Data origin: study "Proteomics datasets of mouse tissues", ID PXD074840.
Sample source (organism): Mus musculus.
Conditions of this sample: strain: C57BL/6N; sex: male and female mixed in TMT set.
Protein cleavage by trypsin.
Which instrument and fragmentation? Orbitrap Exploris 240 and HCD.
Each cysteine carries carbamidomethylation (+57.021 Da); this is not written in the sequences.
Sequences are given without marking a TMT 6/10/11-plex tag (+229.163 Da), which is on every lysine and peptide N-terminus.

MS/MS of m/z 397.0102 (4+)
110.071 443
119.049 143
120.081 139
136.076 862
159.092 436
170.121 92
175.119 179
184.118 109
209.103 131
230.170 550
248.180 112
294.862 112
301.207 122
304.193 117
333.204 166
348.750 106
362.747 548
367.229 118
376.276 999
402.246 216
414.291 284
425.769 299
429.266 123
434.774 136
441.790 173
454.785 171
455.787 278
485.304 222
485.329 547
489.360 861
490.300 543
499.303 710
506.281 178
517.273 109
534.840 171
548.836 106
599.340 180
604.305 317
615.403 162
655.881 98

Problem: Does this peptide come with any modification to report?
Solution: The answer is no.

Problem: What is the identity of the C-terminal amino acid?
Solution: Lysine, written K.

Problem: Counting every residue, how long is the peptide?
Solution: It contains 7 residues.

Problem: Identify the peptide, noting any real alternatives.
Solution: HKWSVLK - 0.99

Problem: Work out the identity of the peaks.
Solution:
y1+	376.28
y2+	489.36
b1+	367.23
b1++	184.12
b2++	362.75
b3++	455.79
b3+++	304.19
b4++	499.30
b4+++	333.20
b5++	548.84
b4-H2O++	490.30
imm. H	110.07
imm. W	159.09
cleaved tag	230.17